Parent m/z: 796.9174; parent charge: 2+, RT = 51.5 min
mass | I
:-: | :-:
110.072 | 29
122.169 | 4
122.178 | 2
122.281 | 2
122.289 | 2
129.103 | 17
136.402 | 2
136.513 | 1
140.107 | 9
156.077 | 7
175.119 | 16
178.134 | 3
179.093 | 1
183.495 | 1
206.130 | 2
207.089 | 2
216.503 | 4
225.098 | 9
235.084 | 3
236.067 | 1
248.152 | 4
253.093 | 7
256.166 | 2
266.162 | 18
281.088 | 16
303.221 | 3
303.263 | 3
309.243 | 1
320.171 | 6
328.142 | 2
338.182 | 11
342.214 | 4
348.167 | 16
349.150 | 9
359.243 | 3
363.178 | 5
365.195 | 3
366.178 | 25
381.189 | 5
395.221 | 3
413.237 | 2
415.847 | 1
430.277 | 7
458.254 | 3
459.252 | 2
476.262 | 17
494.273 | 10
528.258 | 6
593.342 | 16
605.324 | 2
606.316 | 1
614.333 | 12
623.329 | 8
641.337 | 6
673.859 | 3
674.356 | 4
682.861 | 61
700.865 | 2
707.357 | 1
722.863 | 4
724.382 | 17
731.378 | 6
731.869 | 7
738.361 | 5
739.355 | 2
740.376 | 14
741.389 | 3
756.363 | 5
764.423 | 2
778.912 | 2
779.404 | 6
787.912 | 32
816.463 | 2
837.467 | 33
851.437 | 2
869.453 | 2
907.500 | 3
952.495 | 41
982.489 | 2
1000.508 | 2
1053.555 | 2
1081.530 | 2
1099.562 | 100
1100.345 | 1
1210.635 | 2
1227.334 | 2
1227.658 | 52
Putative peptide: LDHKFDLMYAK[+56.0262]R - 0.90
Mods: propionylation on K11 | Molecular formula: C73H113N19O19S | Theoretical neutral mass: 1591.8181 Da | Error: +1.4 ppm | Intensity explained: 79% | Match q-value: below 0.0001 | Residues whose order the peaks leave open: none
Fragment annotation:
| m/z | ion |
|---|---|
| 110.072 | imm H |
| 175.119 | y1 |
| 225.098 | internal-DH-CO |
| 253.093 | internal-DH |
| 256.166 | internal-AK[+56.0262] |
| 266.162 | internal-HK |
| 338.182 | a3 |
| 342.214 | y2-NH3 |
| 348.167 | b3-H2O |
| 359.243 | y2 |
| 366.178 | b3 |
| 381.189 | internal-DHK |
| 430.277 | y3 |
| 476.262 | b4-H2O |
| 494.273 | b4 |
| 528.258 | internal-DHKF |
| 593.342 | y4 |
| 605.324 | y9-H2O^2 |
| 614.333 | y9^2 |
| 623.329 | b5-H2O |
| 641.337 | b5 |
| 673.859 | y10-H2O^2 |
| 674.356 | y10-H2O^2 13C |
| 682.861 | y10^2 |
| 707.357 | y5-NH3 |
| 724.382 | y5 |
| 731.378 | y11-H2O^2 |
| 731.869 | y11-NH3^2 |
| 738.361 | b6-H2O |
| 740.376 | y11^2 |
| 756.363 | b6 |
| 787.912 | precursor-H2O^2 |
| 837.467 | y6 |
| 851.437 | b7-H2O |
| 869.453 | b7 |
| 952.495 | y7 |
| 982.489 | b8-H2O |
| 1099.562 | y8 |
| 1210.635 | y9-NH3 |
| 1227.658 | y9 |

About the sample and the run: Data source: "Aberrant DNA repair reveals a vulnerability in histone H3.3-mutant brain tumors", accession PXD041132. Organism(s): Homo sapiens. Enzyme: trypsin. Spectra from Q Exactive HF, fragmentation method HCD.